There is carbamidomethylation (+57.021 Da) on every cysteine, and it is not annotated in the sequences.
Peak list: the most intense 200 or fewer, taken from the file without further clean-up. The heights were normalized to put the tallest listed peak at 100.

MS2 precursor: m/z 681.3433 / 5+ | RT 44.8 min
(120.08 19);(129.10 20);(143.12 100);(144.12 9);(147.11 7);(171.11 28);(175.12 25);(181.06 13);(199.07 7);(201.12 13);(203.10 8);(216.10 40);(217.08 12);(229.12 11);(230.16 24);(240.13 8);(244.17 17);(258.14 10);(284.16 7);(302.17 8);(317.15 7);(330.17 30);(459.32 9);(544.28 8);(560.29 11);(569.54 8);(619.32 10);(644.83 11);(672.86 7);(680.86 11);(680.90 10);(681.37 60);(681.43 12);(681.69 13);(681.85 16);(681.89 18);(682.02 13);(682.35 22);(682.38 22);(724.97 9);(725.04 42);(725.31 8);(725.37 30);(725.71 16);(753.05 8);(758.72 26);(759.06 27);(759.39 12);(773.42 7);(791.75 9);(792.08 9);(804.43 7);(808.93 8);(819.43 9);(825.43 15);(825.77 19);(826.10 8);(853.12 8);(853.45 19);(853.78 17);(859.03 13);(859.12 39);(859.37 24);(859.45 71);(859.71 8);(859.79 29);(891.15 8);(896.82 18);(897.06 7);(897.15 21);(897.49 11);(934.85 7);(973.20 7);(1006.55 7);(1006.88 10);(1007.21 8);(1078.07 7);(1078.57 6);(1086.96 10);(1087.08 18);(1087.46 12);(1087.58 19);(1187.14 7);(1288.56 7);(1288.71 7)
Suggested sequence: GISQTN[Deamidated]LITTVTPEKKAEEERDEEEDKRR
Confidence in the match: possible, 40%
Alternative assignments: GISQ[Deamidated]TNLITTVTPEKKAEEERDEEEDKRR - unlikely, 20%; other - possible, 40%
Positional isomers that this scan does not fully resolve.
Observed mass: 3401.680 Da
Matched peaks (top candidate): 175.12 [y1 +R], 459.32 [y3 +KR], 230.16 [y3²⁺], 171.11 [b2 +GI], 258.14 [b3 +S], 240.13 [b3-H2O], 143.12 [a2], 284.16 [int(TTV-H2O)], 302.17 [int(TTV)], 317.15 [int(SQT)], 330.17 [int(TN[Deamidated]L)], 144.12 [a2 isotope]

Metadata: organism=Homo sapiens. Conditions of this sample: clinical group: histologically normal; time: adult; material: frontal cortex; extract: basic reversed-phase peptide fractionation; method: basic reversed-phase fractionation, LTQ Orbitrap Elite; fraction: 22. Protease used: trypsin. Peptides were fragmented with HCD.